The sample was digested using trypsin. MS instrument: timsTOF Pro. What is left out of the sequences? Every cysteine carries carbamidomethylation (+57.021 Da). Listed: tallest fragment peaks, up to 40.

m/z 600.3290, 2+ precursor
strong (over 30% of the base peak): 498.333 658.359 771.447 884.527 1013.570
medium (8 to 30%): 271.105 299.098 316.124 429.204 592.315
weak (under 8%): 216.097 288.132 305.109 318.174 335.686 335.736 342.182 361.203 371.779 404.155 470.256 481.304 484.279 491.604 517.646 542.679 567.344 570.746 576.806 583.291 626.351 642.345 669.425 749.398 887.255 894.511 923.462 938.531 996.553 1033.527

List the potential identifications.
* WELLCPLLR: 99%

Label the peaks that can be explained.
498.333 [y4], 658.359 [y5], 771.447 [y6], 884.527 [y7], 1013.570 [y8], 316.124 [b2], 429.204 [b3], 481.304 [y4-NH3], 996.553 [y8-NH3], 288.132 [a2]

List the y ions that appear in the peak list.
y4, y5, y6, y7 and y8.

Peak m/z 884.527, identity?
Assignment for m/z 884.527: y7, i.e. the last 7 residues (LLCPLLR), charge 1+.

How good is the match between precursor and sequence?
Theory gives m/z 600.3339; the error is then -8.2 ppm.